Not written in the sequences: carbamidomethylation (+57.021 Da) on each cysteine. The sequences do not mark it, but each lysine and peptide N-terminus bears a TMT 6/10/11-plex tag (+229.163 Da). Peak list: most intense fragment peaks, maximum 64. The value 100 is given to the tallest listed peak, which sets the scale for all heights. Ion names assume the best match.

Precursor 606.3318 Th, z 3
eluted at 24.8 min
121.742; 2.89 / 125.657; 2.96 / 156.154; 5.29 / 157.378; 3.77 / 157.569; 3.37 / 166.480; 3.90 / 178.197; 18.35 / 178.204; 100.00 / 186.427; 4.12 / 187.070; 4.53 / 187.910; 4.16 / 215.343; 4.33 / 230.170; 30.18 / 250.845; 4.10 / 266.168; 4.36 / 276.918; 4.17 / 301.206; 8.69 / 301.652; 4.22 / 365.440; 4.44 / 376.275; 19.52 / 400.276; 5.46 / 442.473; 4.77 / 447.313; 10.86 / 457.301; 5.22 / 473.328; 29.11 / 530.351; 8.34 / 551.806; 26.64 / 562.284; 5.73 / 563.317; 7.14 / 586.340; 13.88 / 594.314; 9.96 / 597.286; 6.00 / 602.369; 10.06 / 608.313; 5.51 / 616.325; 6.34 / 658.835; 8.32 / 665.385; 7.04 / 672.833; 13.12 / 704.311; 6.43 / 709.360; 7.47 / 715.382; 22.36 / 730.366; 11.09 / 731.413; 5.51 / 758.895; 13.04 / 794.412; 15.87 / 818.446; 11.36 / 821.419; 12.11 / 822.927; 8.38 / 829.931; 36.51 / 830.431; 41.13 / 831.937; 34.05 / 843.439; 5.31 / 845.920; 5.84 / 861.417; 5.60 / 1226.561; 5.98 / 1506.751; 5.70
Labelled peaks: y1 +K = 376.28, y2 +P = 473.33, y3 +E = 602.37, y4 +E = 731.41, y5 +S = 818.45, y7(2+) +QR = 551.81, y8(2+) +E = 616.33, y10(2+) +GE = 709.36, y11(2+) +V = 758.90, b1 +A = 301.21, b2 +V = 400.28, b3 +G = 457.30, b4 +E = 586.34, b5 +E = 715.38, b6 +Q = 843.44, b9(2+) +RSE = 608.31, b10(2+) +E = 672.83, whole tag = 230.17
Best match: AVGEEQRSEEPK - 0.99
Modifications: only the fixed ones
Calculated mass: 1815.9732 Da
Error: +0.2 ppm
Intensity explained: 35%
Protein: A-kinase anchor protein 12 (Akap12, Q9WTQ5)
Observed mass: 1815.974 Da
Residues the ladder does not order: none

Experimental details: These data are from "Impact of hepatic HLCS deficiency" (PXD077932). The analysed material came from Mus musculus. Conditions of this sample: run type: fraction series; material: liver; genotype: Hlcs floxed; time: 24 h fasted; tmt mix: eGFP-injected control and iCre-injected Hlcs liver knockout; fraction: 11. Enzymatic digestion was performed using trypsin. Acquisition details: instrument Orbitrap Fusion Lumos, fragmentation HCD.